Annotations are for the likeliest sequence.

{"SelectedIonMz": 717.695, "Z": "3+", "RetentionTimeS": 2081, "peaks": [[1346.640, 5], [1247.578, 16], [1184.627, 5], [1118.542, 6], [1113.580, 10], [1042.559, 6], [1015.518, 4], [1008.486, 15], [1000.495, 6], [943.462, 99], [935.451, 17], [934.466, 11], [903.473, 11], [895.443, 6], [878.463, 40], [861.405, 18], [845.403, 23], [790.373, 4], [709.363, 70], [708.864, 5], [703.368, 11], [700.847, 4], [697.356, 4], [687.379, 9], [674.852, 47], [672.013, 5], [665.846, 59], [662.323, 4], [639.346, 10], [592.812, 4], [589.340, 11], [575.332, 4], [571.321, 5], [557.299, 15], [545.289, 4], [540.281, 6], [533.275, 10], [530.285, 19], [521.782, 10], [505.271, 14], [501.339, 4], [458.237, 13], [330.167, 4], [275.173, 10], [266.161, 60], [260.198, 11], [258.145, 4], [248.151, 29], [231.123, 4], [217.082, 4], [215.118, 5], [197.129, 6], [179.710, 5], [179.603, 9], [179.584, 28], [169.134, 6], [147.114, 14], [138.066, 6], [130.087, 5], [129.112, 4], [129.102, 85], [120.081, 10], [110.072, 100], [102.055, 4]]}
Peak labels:
147.114 y1
505.271 y4
878.463 y7
1015.518 y8
1118.542 y9
1247.578 y10
1346.640 y11
845.403 y14++
943.462 y16++
672.013 y17+++
266.161 b2
129.102 y1-H2O
130.087 y1-NH3
258.145 y2-H2O
934.466 y16-H2O++
248.151 b2-H2O
169.134 int. PV-CO
197.129 int. PV
540.281 int. PVTNQ
639.346 int. PVTNQV
102.055 immonium E
110.072 immonium H
Candidates: {"HKPVTNQVECHPYLTQEK": 0.99}
Modified residues: none | Calculated monoisotopic mass: 2150.0579 Da | Intensity explained: 52% | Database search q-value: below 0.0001 | Precursor neutral mass: 2150.063 Da | Residues whose order the peaks leave open: P3-V4, T5-Q7, P12-L14, T15-E17

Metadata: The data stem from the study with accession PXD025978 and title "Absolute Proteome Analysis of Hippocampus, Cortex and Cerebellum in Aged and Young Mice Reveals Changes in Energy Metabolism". Sample organism: Mus musculus. Sample details: strain: C57BL/10J; extract: SDS lysate, MED FASP LysC and trypsin digest. Protein cleavage by trypsin. Which instrument and fragmentation? Q Exactive HF and HCD.